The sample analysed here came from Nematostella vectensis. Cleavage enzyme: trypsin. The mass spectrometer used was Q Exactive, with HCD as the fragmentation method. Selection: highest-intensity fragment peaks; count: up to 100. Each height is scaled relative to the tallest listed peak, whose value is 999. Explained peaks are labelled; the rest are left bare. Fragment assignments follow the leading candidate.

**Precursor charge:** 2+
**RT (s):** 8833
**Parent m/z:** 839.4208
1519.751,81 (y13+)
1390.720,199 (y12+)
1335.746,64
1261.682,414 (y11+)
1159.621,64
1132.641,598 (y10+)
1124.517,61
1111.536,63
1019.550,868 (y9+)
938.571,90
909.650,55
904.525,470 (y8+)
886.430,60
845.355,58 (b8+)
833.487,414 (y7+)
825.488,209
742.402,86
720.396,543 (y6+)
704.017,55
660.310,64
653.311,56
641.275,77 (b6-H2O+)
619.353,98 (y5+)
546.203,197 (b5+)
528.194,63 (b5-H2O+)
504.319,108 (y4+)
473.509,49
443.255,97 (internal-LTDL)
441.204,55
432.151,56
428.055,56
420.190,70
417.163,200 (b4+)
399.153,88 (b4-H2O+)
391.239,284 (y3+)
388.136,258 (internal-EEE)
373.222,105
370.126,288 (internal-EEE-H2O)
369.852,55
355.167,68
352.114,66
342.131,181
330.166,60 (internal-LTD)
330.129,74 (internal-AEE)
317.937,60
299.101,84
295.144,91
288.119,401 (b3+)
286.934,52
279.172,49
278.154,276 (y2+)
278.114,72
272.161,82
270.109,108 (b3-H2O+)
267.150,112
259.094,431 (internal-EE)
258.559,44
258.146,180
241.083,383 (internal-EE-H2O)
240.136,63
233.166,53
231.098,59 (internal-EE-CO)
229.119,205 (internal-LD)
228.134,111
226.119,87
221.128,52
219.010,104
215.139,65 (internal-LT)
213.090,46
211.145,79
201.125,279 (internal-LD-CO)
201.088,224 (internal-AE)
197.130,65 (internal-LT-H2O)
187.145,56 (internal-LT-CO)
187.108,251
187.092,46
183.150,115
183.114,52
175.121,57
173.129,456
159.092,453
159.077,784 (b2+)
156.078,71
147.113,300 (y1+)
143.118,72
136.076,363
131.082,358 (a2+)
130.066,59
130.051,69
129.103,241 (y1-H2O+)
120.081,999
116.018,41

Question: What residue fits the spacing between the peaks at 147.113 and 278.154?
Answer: The step is 131.041; methionine (M) has residue mass 131.040 and matches it.

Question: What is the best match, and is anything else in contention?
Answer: SAEEELDALTDLLMK
Assignment confidence: firm, 99%
Other contenders: none

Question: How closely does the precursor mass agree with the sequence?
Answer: By calculation the m/z is 839.4162, which means an error of +5.5 ppm.